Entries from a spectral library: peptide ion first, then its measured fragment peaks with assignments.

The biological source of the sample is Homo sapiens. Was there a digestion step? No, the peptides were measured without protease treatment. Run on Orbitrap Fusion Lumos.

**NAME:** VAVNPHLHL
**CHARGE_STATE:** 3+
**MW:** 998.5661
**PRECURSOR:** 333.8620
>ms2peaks
Mz: 110.0712, rel: 32.7, annotation: imm H
Mz: 120.0806, rel: 86.2
Mz: 122.0808, rel: 10.5
Mz: 125.0959, rel: 3.3
Mz: 127.0866, rel: 3.4
Mz: 131.0814, rel: 5.4
Mz: 132.1020, rel: 18.1, annotation: y1
Mz: 143.1177, rel: 100.0, annotation: a2
Mz: 144.1016, rel: 6.1
Mz: 158.9532, rel: 4.2
Mz: 160.9514, rel: 15.0
Mz: 166.0607, rel: 4.5
Mz: 169.0970, rel: 5.6
Mz: 171.1127, rel: 27.2, annotation: b2
Mz: 178.1450, rel: 5.9
Mz: 195.9196, rel: 4.1
Mz: 197.0922, rel: 4.2
Mz: 201.1234, rel: 6.0
Mz: 214.1180, rel: 12.6
Mz: 220.9536, rel: 23.4
Mz: 223.1555, rel: 21.3
Mz: 225.0979, rel: 12.9
Mz: 235.1187, rel: 56.6
Mz: 236.9834, rel: 5.3
Mz: 238.9794, rel: 3.5
Mz: 246.6189, rel: 10.5
Mz: 248.1271, rel: 3.7
Mz: 251.1494, rel: 41.2, annotation: y2-18
Mz: 260.1549, rel: 10.3, annotation: y4(2+)
Mz: 268.1292, rel: 3.6
Mz: 269.1604, rel: 76.4, annotation: y2
Mz: 285.1543, rel: 6.0, annotation: AVN internal
Mz: 296.1350, rel: 6.3
Mz: 308.6812, rel: 11.8, annotation: y5(2+)
Mz: 316.2111, rel: 6.6
Mz: 320.1529, rel: 16.0
Mz: 326.1357, rel: 4.1
Mz: 330.1076, rel: 4.1
Mz: 331.1509, rel: 14.0
Mz: 332.1337, rel: 3.5
Mz: 348.2018, rel: 15.0, annotation: PHL internal
Mz: 349.1595, rel: 5.2, annotation: NPH internal
Mz: 362.1587, rel: 3.8
Mz: 365.1562, rel: 5.2
Mz: 370.1971, rel: 13.0
Mz: 382.2442, rel: 23.1, annotation: y3
Mz: 383.1662, rel: 6.8
Mz: 388.2076, rel: 11.3, annotation: HLH internal
Mz: 416.2033, rel: 7.1
Mz: 429.2472, rel: 19.2
Mz: 474.2187, rel: 5.2
Mz: 485.2603, rel: 17.6, annotation: PHLH internal
Mz: 492.2295, rel: 22.4
Mz: 502.2134, rel: 27.8
Mz: 503.2727, rel: 5.0
Mz: 519.3026, rel: 24.1, annotation: y4
Mz: 520.2252, rel: 43.1
Mz: 616.3535, rel: 34.2, annotation: y5
Mz: 639.2979, rel: 7.5
Mz: 667.2930, rel: 16.9
Mz: 667.3544, rel: 7.8
Mz: 765.7505, rel: 12.5
Mz: 793.6119, rel: 4.5
Mz: 934.9959, rel: 4.9
Probability: 98%

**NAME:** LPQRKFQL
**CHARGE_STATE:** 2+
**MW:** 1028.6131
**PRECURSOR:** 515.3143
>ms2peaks
Mz: 120.0807, rel: 1.2, annotation: imm F
Mz: 129.1020, rel: 2.8
Mz: 183.1489, rel: 1.1, annotation: a2
Mz: 242.1493, rel: 1.2, annotation: y2-18
Mz: 243.1331, rel: 1.2, annotation: y2-17
Mz: 359.9176, rel: 1.1
Mz: 437.9315, rel: 2.3
Mz: 506.3105, rel: 3.0, annotation: parent-18(2+)
Mz: 623.3988, rel: 2.0, annotation: b5
Mz: 752.4504, rel: 1.5, annotation: b6-18
Mz: 768.4116, rel: 5.7
Mz: 770.4656, rel: 4.5, annotation: b6
Mz: 785.4413, rel: 4.5, annotation: PQRKFQ internal
Mz: 801.4473, rel: 1.3
Mz: 803.4589, rel: 2.8
Mz: 819.4818, rel: 5.7, annotation: y6
Mz: 853.5013, rel: 2.0
Mz: 881.4962, rel: 5.7, annotation: b7-17
Mz: 898.5243, rel: 10.4, annotation: b7
Mz: 899.5032, rel: 4.1, annotation: y7-17
Mz: 916.5349, rel: 57.1, annotation: y7
Mz: 984.6017, rel: 1.5
Mz: 986.6295, rel: 1.4
Mz: 994.5825, rel: 1.2
Mz: 1012.5960, rel: 7.6
Mz: 1029.6182, rel: 100.0, annotation: parent
Probability: 99%

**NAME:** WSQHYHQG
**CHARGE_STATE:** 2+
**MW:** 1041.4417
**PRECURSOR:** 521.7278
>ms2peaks
Mz: 110.0713, rel: 4.1, annotation: imm H
Mz: 129.1021, rel: 33.6
Mz: 136.0756, rel: 24.5, annotation: imm Y
Mz: 157.0606, rel: 3.2
Mz: 159.0914, rel: 20.0, annotation: imm W
Mz: 165.0544, rel: 7.4
Mz: 182.0809, rel: 30.4
Mz: 186.0870, rel: 6.8, annotation: y2-18
Mz: 187.0709, rel: 7.3, annotation: y2-17
Mz: 193.0971, rel: 4.7
Mz: 202.0817, rel: 5.5
Mz: 204.0977, rel: 6.3, annotation: y2
Mz: 226.1549, rel: 8.3
Mz: 239.1021, rel: 16.8
Mz: 259.1223, rel: 3.2
Mz: 290.1131, rel: 3.8
Mz: 341.1553, rel: 6.2, annotation: y3
Mz: 347.1664, rel: 5.8
Mz: 397.6722, rel: 5.8
Mz: 451.6657, rel: 3.0
Mz: 485.3575, rel: 100.0
Mz: 490.1931, rel: 4.0
Mz: 504.2220, rel: 5.8, annotation: y4
Mz: 512.7030, rel: 4.1
Mz: 516.2938, rel: 3.6
Mz: 583.3389, rel: 4.9
Mz: 613.2194, rel: 3.0
Mz: 641.2780, rel: 9.2, annotation: y5
Mz: 643.3670, rel: 3.1
Mz: 672.2582, rel: 4.4
Mz: 689.2830, rel: 18.4
Mz: 702.2952, rel: 4.4, annotation: b5
Mz: 726.3029, rel: 5.3
Mz: 730.3215, rel: 5.2
Mz: 751.3229, rel: 5.1
Mz: 752.3120, rel: 3.4, annotation: y6-17
Mz: 769.3364, rel: 3.6, annotation: y6
Mz: 787.2830, rel: 8.5
Mz: 794.3359, rel: 3.2
Mz: 802.2970, rel: 4.3
Mz: 804.3105, rel: 37.2
Mz: 811.3584, rel: 4.5, annotation: a6
Mz: 822.3331, rel: 13.6, annotation: b6-17
Mz: 839.3554, rel: 27.3, annotation: b6
Mz: 841.3304, rel: 30.4
Mz: 843.3185, rel: 4.0
Mz: 844.3062, rel: 14.7
Mz: 856.3688, rel: 34.0, annotation: y7
Mz: 861.3314, rel: 51.2
Mz: 910.3535, rel: 8.0
Mz: 920.3431, rel: 6.0
Mz: 928.3630, rel: 22.7
Mz: 938.3478, rel: 15.5
Mz: 943.3409, rel: 5.6
Mz: 950.3893, rel: 9.8, annotation: b7-17
Mz: 961.3640, rel: 6.0
Mz: 967.4133, rel: 8.5, annotation: b7
Mz: 991.3605, rel: 4.5
Mz: 1008.3932, rel: 34.8
Mz: 1024.6174, rel: 6.1
Mz: 1025.4209, rel: 49.4
Mz: 1041.6360, rel: 65.9
Mz: 1042.4482, rel: 49.9, annotation: parent
Mz: 1165.1752, rel: 3.7
Probability: 99%

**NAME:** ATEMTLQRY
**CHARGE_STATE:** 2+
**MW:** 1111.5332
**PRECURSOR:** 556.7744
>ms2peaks
Mz: 120.0807, rel: 2.3
Mz: 127.0864, rel: 2.8
Mz: 129.1021, rel: 6.8
Mz: 145.0970, rel: 15.1, annotation: a2
Mz: 155.0812, rel: 15.4, annotation: b2-18
Mz: 166.0861, rel: 4.0
Mz: 173.0919, rel: 18.4, annotation: b2
Mz: 182.0809, rel: 3.0, annotation: y1
Mz: 203.1024, rel: 3.7, annotation: TE-28 internal
Mz: 213.0868, rel: 3.1, annotation: TE-18 internal
Mz: 231.0971, rel: 10.5, annotation: TE internal
Mz: 233.0949, rel: 4.8, annotation: MT internal
Mz: 241.0814, rel: 3.7
Mz: 259.0919, rel: 2.1
Mz: 261.0896, rel: 2.6, annotation: EM internal
Mz: 284.1236, rel: 28.4, annotation: b3-18
Mz: 297.1259, rel: 4.1
Mz: 302.1339, rel: 15.1, annotation: b3
Mz: 338.1814, rel: 14.2, annotation: y2
Mz: 344.1264, rel: 4.9, annotation: TEM-18 internal
Mz: 357.1751, rel: 2.2
Mz: 362.1370, rel: 3.0, annotation: TEM internal
Mz: 411.2053, rel: 2.2
Mz: 433.1742, rel: 2.8, annotation: b4
Mz: 449.2126, rel: 3.3, annotation: y3-17
Mz: 449.2447, rel: 7.5
Mz: 466.2397, rel: 33.3, annotation: y3
Mz: 516.2085, rel: 2.8, annotation: b5-18
Mz: 534.2215, rel: 2.4, annotation: b5
Mz: 562.2977, rel: 2.1, annotation: y4-17
Mz: 579.3241, rel: 40.3, annotation: y4
Mz: 629.2963, rel: 2.4, annotation: b6-18
Mz: 630.3397, rel: 2.4
Mz: 663.3452, rel: 4.2, annotation: y5-17
Mz: 666.4014, rel: 2.4
Mz: 670.3393, rel: 3.5
Mz: 680.3716, rel: 97.7, annotation: y5
Mz: 689.4039, rel: 2.3
Mz: 741.3743, rel: 2.1
Mz: 759.3810, rel: 4.1
Mz: 767.4511, rel: 2.2
Mz: 793.4012, rel: 7.0, annotation: y6-18
Mz: 794.3931, rel: 3.6, annotation: y6-17
Mz: 798.4357, rel: 3.6
Mz: 800.4320, rel: 3.0
Mz: 811.4122, rel: 100.0, annotation: y6
Mz: 816.4469, rel: 2.7
Mz: 854.4790, rel: 14.5
Mz: 904.4323, rel: 6.1
Mz: 911.4658, rel: 7.2
Mz: 922.4443, rel: 18.5, annotation: y7-18
Mz: 929.4738, rel: 12.9
Mz: 931.4670, rel: 3.2, annotation: b8
Mz: 940.4542, rel: 97.9, annotation: y7
Mz: 947.4886, rel: 8.4
Mz: 965.4912, rel: 2.4
Mz: 1007.4625, rel: 3.2
Mz: 1023.4945, rel: 6.5, annotation: y8-18
Mz: 1033.4727, rel: 3.0
Mz: 1041.5020, rel: 9.0, annotation: y8
Mz: 1051.4860, rel: 4.8
Mz: 1076.5226, rel: 7.2
Mz: 1094.5472, rel: 48.7
Mz: 1112.5575, rel: 32.3
Probability: 99%